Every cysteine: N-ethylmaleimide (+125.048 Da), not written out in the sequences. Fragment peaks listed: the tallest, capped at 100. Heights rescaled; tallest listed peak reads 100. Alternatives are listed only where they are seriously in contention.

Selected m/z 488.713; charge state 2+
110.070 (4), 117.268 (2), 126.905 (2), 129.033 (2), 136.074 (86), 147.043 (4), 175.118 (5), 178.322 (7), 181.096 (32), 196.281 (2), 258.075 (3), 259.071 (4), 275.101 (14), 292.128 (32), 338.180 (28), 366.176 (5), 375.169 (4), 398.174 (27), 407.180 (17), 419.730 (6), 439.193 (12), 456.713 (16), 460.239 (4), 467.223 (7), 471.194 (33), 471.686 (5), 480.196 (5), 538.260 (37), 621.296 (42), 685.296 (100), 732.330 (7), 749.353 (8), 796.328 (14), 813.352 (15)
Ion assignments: 175.12 -> y1 +R, 338.18 -> y2 +Y, 467.22 -> y3 +E, 538.26 -> y4 +A, 685.30 -> y5 +M[Oxidation], 813.35 -> y6 +Q, 407.18 -> y6++, 292.13 -> b2 +YQ, 621.30 -> y5-CH4SO, 749.35 -> y6-CH4SO, 796.33 -> y6-NH3, 398.17 -> y6-H2O++, 275.10 -> b2-NH3, 456.71 -> p-CH4SO++, 480.20 -> p-NH3++, 136.07 -> immonium Y
Peptide call: YQM[Oxidation]AEYR
ID confidence: confident, 99%
Mods: oxidation on M3; Chemical formula: C42H61N11O14S

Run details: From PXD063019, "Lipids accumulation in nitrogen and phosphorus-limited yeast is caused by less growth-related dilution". The study's record names Yarrowia lipolytica and Rhodotorula toruloides. Conditions of this sample: strain: IFO0880; material: cells; method: label-free data-dependent acquisition, Orbitrap Fusion Lumos. Peptides were generated by digestion with trypsin. For these spectra the fragmentation method was HCD.